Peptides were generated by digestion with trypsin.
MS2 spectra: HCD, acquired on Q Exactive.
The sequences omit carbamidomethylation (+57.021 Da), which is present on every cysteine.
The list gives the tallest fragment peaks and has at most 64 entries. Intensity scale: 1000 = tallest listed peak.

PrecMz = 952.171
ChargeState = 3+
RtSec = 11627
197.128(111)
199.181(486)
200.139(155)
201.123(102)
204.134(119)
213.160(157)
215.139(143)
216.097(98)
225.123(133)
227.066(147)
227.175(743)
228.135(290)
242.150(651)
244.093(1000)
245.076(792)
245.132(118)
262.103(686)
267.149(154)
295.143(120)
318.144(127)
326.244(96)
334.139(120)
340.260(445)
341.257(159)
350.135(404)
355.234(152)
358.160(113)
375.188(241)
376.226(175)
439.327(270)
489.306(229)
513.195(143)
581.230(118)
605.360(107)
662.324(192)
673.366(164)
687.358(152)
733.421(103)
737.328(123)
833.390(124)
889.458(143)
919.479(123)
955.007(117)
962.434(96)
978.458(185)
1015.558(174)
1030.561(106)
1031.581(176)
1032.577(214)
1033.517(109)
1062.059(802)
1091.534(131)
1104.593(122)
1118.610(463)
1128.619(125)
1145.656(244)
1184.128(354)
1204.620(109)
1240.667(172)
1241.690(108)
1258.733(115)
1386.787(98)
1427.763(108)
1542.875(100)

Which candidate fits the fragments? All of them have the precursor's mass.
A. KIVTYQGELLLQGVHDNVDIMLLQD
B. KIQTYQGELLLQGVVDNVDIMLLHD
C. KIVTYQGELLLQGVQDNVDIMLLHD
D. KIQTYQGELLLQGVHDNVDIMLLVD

Candidate A.

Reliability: 0.99
Marked peaks: 244.093 -> y2-H2O | 1062.059 -> b19++ | 245.076 -> y2-NH3 | 227.175 -> int LL | 262.103 -> y2 | 242.150 -> int LQ | 199.181 -> int LL-CO | 1118.610 -> b20++ | 340.260 -> int LLL | 1184.128 -> b21++ | 1145.656 -> b10 | 375.188 -> y3 | 1032.577 -> b9 | 1015.558 -> b9-NH3 | 1240.667 -> b22++ | 341.257 -> b3 | 213.160 -> int IV | 355.234 -> int LLQ | 1128.619 -> b10-NH3 | 919.479 -> b8 | 245.132 -> int IM | 955.007 -> b17++ | 1258.733 -> b11 | 358.160 -> y3-NH3 | 1241.690 -> b11-NH3 | 605.360 -> b5 | 733.421 -> b6 | 201.123 -> int VT | 1542.875 -> b14 | 1386.787 -> b12